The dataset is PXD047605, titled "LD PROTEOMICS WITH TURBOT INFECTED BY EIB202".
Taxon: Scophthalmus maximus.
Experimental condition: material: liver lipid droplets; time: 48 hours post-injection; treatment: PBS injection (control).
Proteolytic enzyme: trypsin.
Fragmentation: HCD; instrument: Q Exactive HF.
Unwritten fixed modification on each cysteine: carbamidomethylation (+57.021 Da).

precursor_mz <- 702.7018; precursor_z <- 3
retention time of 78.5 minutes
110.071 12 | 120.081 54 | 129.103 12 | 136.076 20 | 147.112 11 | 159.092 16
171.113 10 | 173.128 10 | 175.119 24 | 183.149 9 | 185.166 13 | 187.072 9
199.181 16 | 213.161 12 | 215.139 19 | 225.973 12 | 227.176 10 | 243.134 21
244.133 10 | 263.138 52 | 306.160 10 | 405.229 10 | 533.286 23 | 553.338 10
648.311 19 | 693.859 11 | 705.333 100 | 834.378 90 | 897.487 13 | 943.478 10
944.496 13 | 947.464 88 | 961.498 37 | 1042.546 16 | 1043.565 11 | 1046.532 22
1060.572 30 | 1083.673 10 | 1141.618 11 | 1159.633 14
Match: VGSILTGFGEVVLEGDQVMR
Match confidence: very strong
PTMs: none
Formula: C92H152N24O30S
Monoisotopic mass: 2105.0827 Da
Precursor error: +0.4 ppm
Backbone bonds with an ion: 11 of 19
Order taken from the database: V1-S3, I4-E10
Peak annotations:
ion	m/z
imm(F)	120.08
a2	129.10
y1	175.12
internal VL-CO	185.17
internal GE	187.07
internal IL-CO	199.18
internal VL	213.16
internal LT	215.14
internal IL	227.18
internal LE	243.13
b3	244.13
y2	306.16
y3	405.23
y4	533.29
b6-H2O	553.34
y5	648.31
y6	705.33
y7	834.38
b10-H2O	943.48
y8	947.46
b10	961.50
b11-H2O	1042.55
y9	1046.53
b11	1060.57
b12-H2O	1141.62
b12	1159.63